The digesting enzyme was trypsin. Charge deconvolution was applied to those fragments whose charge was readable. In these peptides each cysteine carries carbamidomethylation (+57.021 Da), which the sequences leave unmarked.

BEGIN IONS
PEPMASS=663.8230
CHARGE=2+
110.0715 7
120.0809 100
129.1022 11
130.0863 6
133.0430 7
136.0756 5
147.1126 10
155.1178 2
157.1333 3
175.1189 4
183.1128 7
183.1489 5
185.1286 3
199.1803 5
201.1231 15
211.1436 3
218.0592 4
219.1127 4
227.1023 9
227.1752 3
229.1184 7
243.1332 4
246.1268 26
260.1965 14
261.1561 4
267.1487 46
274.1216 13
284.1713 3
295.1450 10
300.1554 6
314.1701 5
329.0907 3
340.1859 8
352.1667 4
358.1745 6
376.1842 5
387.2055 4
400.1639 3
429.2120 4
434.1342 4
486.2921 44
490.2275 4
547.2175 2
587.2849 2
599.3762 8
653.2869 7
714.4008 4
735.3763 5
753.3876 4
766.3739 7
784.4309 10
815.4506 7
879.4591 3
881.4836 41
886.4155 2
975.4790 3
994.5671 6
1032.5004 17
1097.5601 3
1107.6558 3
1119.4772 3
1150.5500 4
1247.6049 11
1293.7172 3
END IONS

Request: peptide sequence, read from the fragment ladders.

Charge 2+ and m/z 663.8230 put the neutral mass of the precursor at 1325.631 Da.

Stepping through the y ions from the C-terminus, beginning from water plus a proton (19.018):
y1 147.1126: +128.0948 = K
y2 260.1965: +113.0839 = L/I
y4 486.2921: +226.0956 = a gap that could be E + P
y5 599.3762: +113.0841 = L/I
y6 714.4008: +115.0246 = D
y7 815.4506: +101.0498 = T
y8 975.4790: +160.0284 = C(+57.02)
y9 1032.5004: +57.0214 = G
Beyond the last y ion, up to the whole peptide (MH+): 294.14 = a mass that would fit F + F

b ions, from the N-terminus, starting at a proton (1.007):
b2 295.1450: +294.1377 = a mass that would fit F + F
b3 352.1667: +57.0217 = G

That gives (294.1377 Da)GCTDL(226.0956 Da)LK; these steps do not settle the rest. I and L are not distinguished.

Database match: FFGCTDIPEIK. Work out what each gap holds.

The gap of 294.1377 is FF, calculated 294.137.
The gap of 226.0956 is PE, calculated 226.095.
Total: 1325.633 Da calculated, 1325.631 Da from the precursor.

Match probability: 99%
Annotation:
- 120.0809: F immonium
- 129.1022: y1-H2O
- 130.0863: y1-NH3
- 133.0430: C(cam) immonium
- 147.1126: y1
- 183.1489: int(IP-CO)
- 201.1231: int(DI-CO)
- 211.1436: int(IP)
- 218.0592: int(GC)
- 227.1023: int(PE)
- 229.1184: int(DI)
- 243.1332: int(EI)
- 260.1965: y2
- 267.1487: a2
- 295.1450: b2
- 340.1859: int(IPE)
- 352.1667: b3
- 434.1342: int(GCTD)
- 486.2921: y4
- 599.3762: y5
- 714.4008: y6
- 815.4506: y7
- 975.4790: y8
- 1032.5004: y9